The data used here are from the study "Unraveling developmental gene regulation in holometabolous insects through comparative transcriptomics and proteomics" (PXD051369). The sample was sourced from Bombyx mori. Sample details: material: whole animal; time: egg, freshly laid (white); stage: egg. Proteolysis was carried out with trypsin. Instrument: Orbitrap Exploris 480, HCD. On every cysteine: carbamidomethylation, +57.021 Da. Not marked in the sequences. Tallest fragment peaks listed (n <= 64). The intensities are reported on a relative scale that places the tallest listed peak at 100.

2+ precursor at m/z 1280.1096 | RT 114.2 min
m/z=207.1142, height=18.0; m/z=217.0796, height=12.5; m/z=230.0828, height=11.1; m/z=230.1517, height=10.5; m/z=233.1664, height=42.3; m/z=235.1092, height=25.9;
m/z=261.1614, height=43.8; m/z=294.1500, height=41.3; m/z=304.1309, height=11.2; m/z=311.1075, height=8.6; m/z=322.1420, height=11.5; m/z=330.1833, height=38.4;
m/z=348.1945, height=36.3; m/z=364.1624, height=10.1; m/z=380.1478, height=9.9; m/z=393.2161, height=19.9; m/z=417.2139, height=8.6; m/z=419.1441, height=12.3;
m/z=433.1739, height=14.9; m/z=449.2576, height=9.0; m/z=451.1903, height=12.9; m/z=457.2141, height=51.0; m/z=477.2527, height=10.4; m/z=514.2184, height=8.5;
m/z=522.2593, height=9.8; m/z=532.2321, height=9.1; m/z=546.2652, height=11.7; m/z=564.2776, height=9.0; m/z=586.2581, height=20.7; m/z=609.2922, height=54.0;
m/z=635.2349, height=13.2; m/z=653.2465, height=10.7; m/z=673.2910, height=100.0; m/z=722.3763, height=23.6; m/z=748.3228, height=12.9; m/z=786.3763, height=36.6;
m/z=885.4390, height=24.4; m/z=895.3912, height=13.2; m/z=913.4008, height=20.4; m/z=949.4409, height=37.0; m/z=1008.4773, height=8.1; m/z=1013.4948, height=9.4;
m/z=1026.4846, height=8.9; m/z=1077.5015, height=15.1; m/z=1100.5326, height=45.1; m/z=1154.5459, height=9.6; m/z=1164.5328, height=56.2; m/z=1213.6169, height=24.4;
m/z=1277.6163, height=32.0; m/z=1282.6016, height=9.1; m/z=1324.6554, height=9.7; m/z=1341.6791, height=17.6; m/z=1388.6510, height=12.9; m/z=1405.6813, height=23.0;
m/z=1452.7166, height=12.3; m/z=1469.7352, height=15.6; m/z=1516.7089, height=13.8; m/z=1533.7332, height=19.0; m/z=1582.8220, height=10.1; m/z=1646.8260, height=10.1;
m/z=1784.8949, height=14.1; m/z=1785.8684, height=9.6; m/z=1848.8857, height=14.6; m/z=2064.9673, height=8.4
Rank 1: LFSFSESDLQQLSQYISEYM[+15.9949]K - near certain, 99%
Mods: oxidation on M20
Matched intensity: 86%
Bond coverage: 16 of 20
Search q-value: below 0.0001
Observed mass: 2558.205 Da
Annotated peaks: internal-FS-CO = 207.1142, y2-CH4SO = 230.1517, a2 = 233.1664, internal-FS = 235.1092, b2 = 261.1614, y2 = 294.1500, internal-SFS-H2O = 304.1309, internal-YM[+15.9949] = 311.1075, internal-SFS = 322.1420, b3-H2O = 330.1833, b3 = 348.1945, internal-SEY = 380.1478, y3-CH4SO = 393.2161, internal-SESD = 419.1441, y3 = 457.2141, b4-H2O = 477.2527, y4-CH4SO = 522.2593, y4 = 586.2581, y5-CH4SO = 609.2922, y5 = 673.2910, y6-CH4SO = 722.3763, y6 = 786.3763, y7-CH4SO = 885.4390, b8-H2O = 895.3912, b8 = 913.4008, y7 = 949.4409, b9-H2O = 1008.4773, y8-CH4SO = 1013.4948, b9 = 1026.4846, y8 = 1077.5015, y9-CH4SO = 1100.5326, b10 = 1154.5459, y9 = 1164.5328, y10-CH4SO = 1213.6169, y10 = 1277.6163, b11 = 1282.6016, y11-CH4SO = 1341.6791, y11-NH3 = 1388.6510, y11 = 1405.6813, y12-CH4SO = 1469.7352, y12-NH3 = 1516.7089, y12 = 1533.7332, y13-CH4SO = 1582.8220, y13 = 1646.8260, y15-CH4SO = 1784.8949, y15 = 1848.8857, y17 = 2064.9673